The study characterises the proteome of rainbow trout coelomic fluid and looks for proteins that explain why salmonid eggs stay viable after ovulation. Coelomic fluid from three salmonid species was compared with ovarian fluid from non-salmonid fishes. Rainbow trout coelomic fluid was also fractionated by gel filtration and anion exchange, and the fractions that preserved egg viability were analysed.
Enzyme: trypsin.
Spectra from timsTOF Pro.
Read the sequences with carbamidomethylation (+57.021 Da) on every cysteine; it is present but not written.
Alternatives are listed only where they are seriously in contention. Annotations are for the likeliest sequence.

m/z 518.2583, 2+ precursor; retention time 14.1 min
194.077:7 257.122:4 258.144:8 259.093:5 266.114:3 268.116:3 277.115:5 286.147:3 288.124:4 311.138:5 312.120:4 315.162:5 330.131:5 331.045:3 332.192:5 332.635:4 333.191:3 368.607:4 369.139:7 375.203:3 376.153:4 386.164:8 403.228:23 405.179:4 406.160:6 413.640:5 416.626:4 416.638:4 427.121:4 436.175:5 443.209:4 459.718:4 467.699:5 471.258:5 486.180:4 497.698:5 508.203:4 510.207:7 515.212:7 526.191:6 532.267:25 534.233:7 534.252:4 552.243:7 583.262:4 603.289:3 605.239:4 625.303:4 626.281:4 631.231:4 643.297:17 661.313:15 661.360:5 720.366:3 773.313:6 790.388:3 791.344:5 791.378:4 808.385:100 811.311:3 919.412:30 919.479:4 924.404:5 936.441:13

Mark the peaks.
y3 (332.192), y4 (403.228), y5 (532.267), y6 (661.313), y7 (808.385), y8 (936.441), b3 (375.203), y2-NH3 (258.144), y3-NH3 (315.162), y6-H2O (643.297), y7-NH3 (791.344), y8-NH3 (919.412), y8-H2O^2 (459.718), internal-AGQ (257.122), internal-EE (259.093), internal-FE (277.115), internal-EEA-H2O (312.120), internal-EEA (330.131), internal-EAGQ (386.164), internal-QFE (405.179), internal-FEE (406.160)

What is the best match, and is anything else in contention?
VQFEEAGQK
Est. probability: 99%
Other possibilities: none close

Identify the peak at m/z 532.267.
What appears at m/z 532.267 is y5, namely the last 5 residues (EAGQK), charge 1+.